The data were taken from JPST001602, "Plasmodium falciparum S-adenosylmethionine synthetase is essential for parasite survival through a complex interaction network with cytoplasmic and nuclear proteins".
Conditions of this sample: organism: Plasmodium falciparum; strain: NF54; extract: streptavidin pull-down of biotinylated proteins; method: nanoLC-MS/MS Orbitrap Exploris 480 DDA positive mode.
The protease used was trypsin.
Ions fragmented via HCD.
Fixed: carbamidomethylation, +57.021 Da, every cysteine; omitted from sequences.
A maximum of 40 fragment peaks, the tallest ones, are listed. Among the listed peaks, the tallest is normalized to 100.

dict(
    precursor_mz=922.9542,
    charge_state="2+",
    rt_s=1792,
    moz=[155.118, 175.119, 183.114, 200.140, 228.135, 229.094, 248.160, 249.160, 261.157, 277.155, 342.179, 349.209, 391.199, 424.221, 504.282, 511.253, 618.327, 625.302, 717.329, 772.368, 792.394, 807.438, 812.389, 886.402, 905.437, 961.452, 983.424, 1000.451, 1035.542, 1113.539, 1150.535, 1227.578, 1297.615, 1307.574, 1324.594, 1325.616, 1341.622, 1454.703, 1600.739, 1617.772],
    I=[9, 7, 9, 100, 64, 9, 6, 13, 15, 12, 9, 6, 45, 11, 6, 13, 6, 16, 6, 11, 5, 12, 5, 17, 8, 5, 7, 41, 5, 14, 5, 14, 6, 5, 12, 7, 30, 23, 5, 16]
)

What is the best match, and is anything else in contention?
  NIYLNNINNFNSYNK (confidence 0.99)

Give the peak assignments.
200.140 is a2; 228.135 is b2; 229.094 is int(NN); 249.160 is int(IY-CO); 261.157 is y2; 277.155 is int(IY); 342.179 is int(LNN); 391.199 is b3; 424.221 is y3; 504.282 is b4; 511.253 is y4; 618.327 is b5; 625.302 is y5; 772.368 is y6; 886.402 is y7; 983.424 is y8-NH3; 1000.451 is y8; 1113.539 is y9; 1227.578 is y10; 1324.594 is y11-NH3; 1341.622 is y11; 1454.703 is y12; 1600.739 is y13-NH3; 1617.772 is y13

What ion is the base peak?
m/z 200.140: a2, the first 2 residues (NI), charge 1+, minus CO.

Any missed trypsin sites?
No missed sites.